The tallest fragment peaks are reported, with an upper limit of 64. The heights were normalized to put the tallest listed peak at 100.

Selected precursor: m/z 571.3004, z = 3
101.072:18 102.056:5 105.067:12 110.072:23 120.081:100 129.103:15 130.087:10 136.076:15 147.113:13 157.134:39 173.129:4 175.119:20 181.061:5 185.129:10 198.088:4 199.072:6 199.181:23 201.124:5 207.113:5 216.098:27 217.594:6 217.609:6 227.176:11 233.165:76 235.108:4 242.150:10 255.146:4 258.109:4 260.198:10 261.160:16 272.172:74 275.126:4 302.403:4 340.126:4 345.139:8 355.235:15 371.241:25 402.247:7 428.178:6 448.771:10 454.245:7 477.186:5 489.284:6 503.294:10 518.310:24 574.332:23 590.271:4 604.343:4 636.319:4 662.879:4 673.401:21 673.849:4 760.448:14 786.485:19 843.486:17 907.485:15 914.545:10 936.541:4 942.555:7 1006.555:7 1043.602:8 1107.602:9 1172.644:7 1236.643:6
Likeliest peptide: LFSQETVM(+15.99)K(+114.04)FVPR (0.99)
Modifications: oxidation on M8 and a diglycine remnant of ubiquitin on K9
Calculated monoisotopic mass: 1710.8763 Da
Share of listed intensity explained: 59%
Cleavages seen: 10 of 12
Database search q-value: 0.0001
Protein match: Adipocyte plasma membrane-associated protein (APMAP, Q9HDC9)
Organism: Homo sapiens
Neutral mass: 1710.879 Da
Order not shown by the fragments: L1-F2, S3-Q4
Identified fragments: 101.072 imm Q | 102.056 imm E | 120.081 imm F | 173.129 internal TV-CO | 175.119 y1 | 198.088 internal SQ-H2O | 201.124 internal TV | 207.113 internal FS-CO | 216.098 internal SQ | 233.165 a2 | 235.108 internal FS | 255.146 y2-NH3 | 258.109 internal QE | 261.160 b2 | 272.172 y2 | 345.139 internal SQE | 371.241 y3 | 454.245 y6++ | 489.284 internal K(+114.04)FV | 518.310 y4 | 636.319 internal VM(+15.99)K(+114.04)F | 673.849 y10-H2O++ | 760.448 y5 | 843.486 y6-CH4SO | 907.485 y6 | 942.555 y7-CH4SO | 1006.555 y7 | 1043.602 y8-CH4SO | 1107.602 y8 | 1172.644 y9-CH4SO | 1236.643 y9
Probably mixed in: ILQLVATGAVR (2+, m/z 570.86): 227.176 b2 | 355.235 b3 | 402.247 y4 | 503.294 y5 | 574.332 y6 | 673.401 y7 | 786.485 y8 | 914.545 y9

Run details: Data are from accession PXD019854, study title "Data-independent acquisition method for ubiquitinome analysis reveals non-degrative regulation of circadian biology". Origin (species): Homo sapiens. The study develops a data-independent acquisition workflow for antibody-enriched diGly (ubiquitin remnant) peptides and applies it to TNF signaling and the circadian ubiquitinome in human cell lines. Proteolysis was carried out with trypsin. Measured on Q Exactive (HCD).